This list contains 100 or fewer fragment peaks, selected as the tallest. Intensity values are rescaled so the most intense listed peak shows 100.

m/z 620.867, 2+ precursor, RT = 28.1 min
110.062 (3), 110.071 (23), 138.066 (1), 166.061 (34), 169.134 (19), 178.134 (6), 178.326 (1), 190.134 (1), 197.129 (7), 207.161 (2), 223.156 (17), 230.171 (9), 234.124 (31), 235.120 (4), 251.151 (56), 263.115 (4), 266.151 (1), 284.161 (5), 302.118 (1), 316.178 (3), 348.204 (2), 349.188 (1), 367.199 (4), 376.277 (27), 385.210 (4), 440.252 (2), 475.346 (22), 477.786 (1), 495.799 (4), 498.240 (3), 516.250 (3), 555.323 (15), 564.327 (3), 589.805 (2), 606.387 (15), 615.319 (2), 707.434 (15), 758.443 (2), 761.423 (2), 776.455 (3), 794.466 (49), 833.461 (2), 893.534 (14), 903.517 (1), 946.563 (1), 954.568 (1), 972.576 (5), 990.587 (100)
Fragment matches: 110.07 (immonium H), 169.13 (int(PV-CO)), 197.13 (int(PV)), 223.16 (a2), 230.17 (cleaved tag), 235.12 (int(HP)), 251.15 (b2), 266.15 (int(PVS-H2O)), 284.16 (int(PVS)), 348.20 (b3), 376.28 (y1), 385.21 (int(PVST)), 475.35 (y2), 495.80 (y7++), 516.25 (int(PVSTM)), 555.32 (y8-H2O++), 564.33 (y8++), 606.39 (y3), 615.32 (int(PVSTMV)), 707.43 (y4), 776.46 (y5-H2O), 794.47 (y5), 893.53 (y6), 972.58 (y7-H2O), 990.59 (y7)
Peptide candidates:
1. IHPVSTMVK[+229.1629] (secure, 99%)
Modifications: a TMT 6/10/11-plex tag on K9 | Elemental formula: C53[13C]4H98N13[15N]O14S | Calculated monoisotopic mass: 1239.7212 Da | Matched intensity: 79% | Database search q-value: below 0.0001 | Organism: Homo sapiens | Residues whose order the peaks leave open: none

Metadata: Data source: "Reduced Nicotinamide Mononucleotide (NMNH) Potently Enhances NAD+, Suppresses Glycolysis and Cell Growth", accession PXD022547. This one is from Homo sapiens. Sample details: material: cultured cells. Digestion protease: trypsin. Spectra from Orbitrap Fusion Lumos, fragmentation method HCD.